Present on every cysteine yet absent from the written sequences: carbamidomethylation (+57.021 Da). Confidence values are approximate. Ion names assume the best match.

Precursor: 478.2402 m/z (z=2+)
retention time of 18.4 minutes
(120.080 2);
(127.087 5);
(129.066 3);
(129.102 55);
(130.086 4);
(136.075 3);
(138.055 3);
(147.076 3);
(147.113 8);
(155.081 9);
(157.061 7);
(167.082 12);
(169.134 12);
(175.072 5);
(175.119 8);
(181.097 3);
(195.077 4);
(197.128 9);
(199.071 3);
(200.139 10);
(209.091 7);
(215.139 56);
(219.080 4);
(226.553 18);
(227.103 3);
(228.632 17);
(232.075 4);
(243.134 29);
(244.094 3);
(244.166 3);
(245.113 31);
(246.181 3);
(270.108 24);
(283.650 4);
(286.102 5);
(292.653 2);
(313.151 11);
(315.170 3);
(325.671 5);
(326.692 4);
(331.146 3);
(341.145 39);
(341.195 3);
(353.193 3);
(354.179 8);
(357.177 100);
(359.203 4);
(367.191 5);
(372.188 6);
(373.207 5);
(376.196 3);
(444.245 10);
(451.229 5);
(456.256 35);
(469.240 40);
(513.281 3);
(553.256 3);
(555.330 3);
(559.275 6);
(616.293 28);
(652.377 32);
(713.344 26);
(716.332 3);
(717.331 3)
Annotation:
245.113,y2 +PE
373.207,y3 +K
444.245,y4 +A
559.275,y5 +D
616.293,y6 +G
713.344,y7 +P
357.177,y7^2+
243.134,b2 +IE
227.103,y2-H2O
215.139,a2
127.087,internal-PG-CO
155.081,internal-PG
200.139,internal-AK
244.094,internal-GDA
270.108,internal-PGD
341.145,internal-PGDA
372.188,internal-GDAK
469.240,internal-PGDAK
Likeliest peptide: IEPGDAKPE, 0.99
Mods: none
Calculated mass: 954.4658 Da
Precursor mass error: +0.0 ppm
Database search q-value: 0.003
From protein: Beta-glucosidase (Ferpe_0040, H9U9K9)
Organism: Fervidobacterium pennivorans
Measured neutral mass: 954.466 Da
Peptide ends: one end was not made by the enzyme
Stretches of unproven order: I1-E2, P8-E9

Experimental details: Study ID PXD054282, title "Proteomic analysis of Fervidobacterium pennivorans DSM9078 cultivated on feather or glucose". Sample from Fervidobacterium pennivorans DSM 9078. The sample: strain: DSM 9078; genome: CP003260. Protease: trypsin. Acquisition was done on Orbitrap Exploris 480.